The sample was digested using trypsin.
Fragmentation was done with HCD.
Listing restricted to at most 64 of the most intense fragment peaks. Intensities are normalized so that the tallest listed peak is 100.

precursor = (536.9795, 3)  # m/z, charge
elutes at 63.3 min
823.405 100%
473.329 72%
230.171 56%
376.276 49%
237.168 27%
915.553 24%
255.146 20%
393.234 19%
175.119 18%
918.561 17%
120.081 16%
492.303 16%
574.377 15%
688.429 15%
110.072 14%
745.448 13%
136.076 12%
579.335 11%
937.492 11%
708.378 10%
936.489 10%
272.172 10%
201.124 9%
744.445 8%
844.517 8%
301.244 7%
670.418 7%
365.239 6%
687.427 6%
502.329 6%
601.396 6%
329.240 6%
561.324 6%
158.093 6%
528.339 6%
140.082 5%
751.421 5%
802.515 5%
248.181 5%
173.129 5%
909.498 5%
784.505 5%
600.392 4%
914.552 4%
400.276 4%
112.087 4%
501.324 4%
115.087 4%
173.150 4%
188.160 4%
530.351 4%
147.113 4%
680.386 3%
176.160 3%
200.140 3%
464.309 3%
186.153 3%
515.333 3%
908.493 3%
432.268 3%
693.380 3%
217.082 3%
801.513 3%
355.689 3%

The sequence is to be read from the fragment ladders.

The precursor ion at m/z 536.9795 carries charge 3+, so its neutral mass is 1607.917 Da.

y ions read from the C-terminal end; the starting point is water plus a proton (19.018):
y1 376.276: +357.258 = K(+229.16)
y2 473.329: +97.053 = P
y3 574.377: +101.048 = T
Beyond the last y ion, up to the whole peptide (MH+): 1034.55 = an unresolved gap

b ions, from the N-terminus, starting at a proton (1.007):
b1 393.234: +392.227 = Y with the terminal +229.16
b2 492.303: +99.069 = V
b3 579.335: +87.032 = S
b4 708.378: +129.043 = E
b5 823.405: +115.027 = D
b6 936.489: +113.084 = L/I

Given the precursor mass, the b ion at 936.489 and the y ion at 574.377 break bonds that are 99.07 apart: V

Result: (tmt)-YVSEDIVTPK(tmt), 1607.918 Da (calculated). The mass differences alone cannot distinguish L from I.

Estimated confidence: 0.99
Explained peaks: 376.28 y1; 473.33 y2; 237.17 y2²⁺; 574.38 y3; 393.23 b1; 492.30 b2; 579.34 b3; 708.38 b4; 823.41 b5; 936.49 b6; 561.32 b3-H2O; 365.24 a1; 464.31 a2; 680.39 a4; 908.49 a6; 173.13 int(VT-CO); 201.12 int(VT); 217.08 int(SE); 136.08 immonium Y; 230.17 intact tag; 937.49 b6 M+1